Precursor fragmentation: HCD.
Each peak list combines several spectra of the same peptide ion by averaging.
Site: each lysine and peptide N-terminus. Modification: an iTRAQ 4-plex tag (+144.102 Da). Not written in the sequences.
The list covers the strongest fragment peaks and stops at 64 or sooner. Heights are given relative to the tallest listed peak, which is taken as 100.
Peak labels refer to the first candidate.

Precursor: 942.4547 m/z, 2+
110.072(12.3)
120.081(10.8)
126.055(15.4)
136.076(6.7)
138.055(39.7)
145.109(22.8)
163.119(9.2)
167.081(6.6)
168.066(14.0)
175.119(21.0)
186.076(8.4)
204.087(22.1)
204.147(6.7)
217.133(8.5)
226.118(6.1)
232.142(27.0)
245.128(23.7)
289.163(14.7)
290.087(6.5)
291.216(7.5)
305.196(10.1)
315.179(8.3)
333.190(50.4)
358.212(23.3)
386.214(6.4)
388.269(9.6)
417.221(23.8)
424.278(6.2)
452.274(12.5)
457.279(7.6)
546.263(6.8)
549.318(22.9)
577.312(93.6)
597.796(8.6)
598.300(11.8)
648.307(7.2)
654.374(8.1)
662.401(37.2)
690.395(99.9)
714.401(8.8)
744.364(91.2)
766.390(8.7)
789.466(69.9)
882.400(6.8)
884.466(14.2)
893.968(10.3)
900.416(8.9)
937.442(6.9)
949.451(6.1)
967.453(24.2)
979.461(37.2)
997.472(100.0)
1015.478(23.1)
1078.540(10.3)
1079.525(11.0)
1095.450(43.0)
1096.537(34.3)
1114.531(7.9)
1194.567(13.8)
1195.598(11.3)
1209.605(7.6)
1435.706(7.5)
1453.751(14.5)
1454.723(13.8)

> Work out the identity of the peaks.
y1 at 175.12, y3 at 289.16, y4 at 417.22, y5 at 546.26, y7 at 744.36, y10 at 1095.45, b1 at 232.14, b2 at 333.19, b4 at 577.31, b5 at 690.40, b6 at 789.47, y9-H3PO4 at 900.42, y10-H3PO4 at 997.47, y11-H3PO4 at 1096.54, y14-H3PO4 at 1453.75, b2-H2O at 315.18, a1 at 204.15, a2 at 305.20, a4 at 549.32, a5 at 662.40, int(PF-CO) at 217.13, int(PF) at 245.13, int(PFI) at 358.21, int(PFIV) at 457.28, imm. F at 120.08, cleaved tag at 145.11

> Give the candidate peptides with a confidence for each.
STPFIVPSS[Phospho]PTEQGGR (0.90); alternatively STPFIVPS[Phospho]SPTEQGGR (0.05)
Localization is not certain.